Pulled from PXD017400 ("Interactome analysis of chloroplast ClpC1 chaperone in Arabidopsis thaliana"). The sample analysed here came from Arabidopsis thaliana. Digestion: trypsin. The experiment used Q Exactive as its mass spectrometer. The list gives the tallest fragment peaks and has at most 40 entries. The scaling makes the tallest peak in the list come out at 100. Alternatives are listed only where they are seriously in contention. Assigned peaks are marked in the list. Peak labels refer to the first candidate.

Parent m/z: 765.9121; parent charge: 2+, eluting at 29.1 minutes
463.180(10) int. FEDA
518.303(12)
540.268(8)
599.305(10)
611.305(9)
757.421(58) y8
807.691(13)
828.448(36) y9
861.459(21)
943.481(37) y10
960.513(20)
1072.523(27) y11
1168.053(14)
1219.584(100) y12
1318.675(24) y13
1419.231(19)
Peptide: VLVFEDAPSGVQAAK (confidence 0.90)
Monoisotopic mass: 1529.8090 Da; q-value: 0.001; Precursor neutral mass: 1529.810 Da; Stretches of unproven order: V1-L2, P8-K15